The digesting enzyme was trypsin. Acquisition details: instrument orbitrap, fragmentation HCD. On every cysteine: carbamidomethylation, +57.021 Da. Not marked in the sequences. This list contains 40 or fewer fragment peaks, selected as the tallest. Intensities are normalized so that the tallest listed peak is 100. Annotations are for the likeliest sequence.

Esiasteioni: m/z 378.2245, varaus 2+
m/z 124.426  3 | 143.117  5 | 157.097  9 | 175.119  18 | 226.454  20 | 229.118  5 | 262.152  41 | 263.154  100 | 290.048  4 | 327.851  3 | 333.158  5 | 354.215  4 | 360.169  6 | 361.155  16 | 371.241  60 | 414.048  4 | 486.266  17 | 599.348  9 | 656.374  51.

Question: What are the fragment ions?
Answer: [(175.119, "y1"), (371.241, "y3"), (486.266, "y4"), (599.348, "y5"), (656.374, "y6"), (157.097, "b2"), (354.215, "y3-NH3"), (229.118, "ID internal")]

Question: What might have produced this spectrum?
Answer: VGIDPVR
Assignment confidence: 99%

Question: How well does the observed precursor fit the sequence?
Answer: Theoretical m/z 378.2241; mass error +0.9 ppm.